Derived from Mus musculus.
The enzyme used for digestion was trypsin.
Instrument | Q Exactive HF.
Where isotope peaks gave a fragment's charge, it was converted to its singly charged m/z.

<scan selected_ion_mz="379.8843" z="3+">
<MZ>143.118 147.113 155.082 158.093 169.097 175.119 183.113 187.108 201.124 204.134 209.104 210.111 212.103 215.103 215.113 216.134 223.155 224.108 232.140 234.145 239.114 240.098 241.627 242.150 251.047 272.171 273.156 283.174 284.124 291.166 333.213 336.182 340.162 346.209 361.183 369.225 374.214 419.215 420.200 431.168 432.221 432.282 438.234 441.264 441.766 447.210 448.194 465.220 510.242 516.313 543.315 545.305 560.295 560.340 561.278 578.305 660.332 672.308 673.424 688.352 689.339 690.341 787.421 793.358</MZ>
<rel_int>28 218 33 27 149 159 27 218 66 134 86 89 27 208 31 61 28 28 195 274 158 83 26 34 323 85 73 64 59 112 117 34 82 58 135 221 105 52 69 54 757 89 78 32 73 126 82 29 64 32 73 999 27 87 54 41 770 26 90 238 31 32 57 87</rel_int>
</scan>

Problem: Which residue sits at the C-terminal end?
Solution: K, that is, lysine.

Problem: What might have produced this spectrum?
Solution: QQAHIQVVSK (confident)

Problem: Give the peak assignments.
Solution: y2 = 234.145, b6-H2O = 688.352, y1 = 147.113, b2-H2O = 239.114, b4-H2O = 447.210, y3 = 333.213, y6 = 673.424, y4 = 432.282, y5 = 560.340, b2-NH3 = 240.098, b4-NH3 = 448.194, y5-NH3 = 543.315, y2-H2O = 216.134, b7-H2O = 787.421, b5-NH3 = 561.278, b5 = 578.305, y8^2 = 441.264, b6-NH3 = 689.339, b4 = 465.220, b4-H2O^2 = 224.108, b5-H2O = 560.295

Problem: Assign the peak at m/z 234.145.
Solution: Peak m/z 234.145 -> y2: the last 2 residues (SK), charge 1+.

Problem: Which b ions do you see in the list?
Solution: b4 and b5.

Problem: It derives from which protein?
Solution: DNA-directed RNA polymerase subunit (Polr3a, B2RXC6), residues 30 to 39.

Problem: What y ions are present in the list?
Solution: y1, y2, y3, y4, y5, y6 and y8.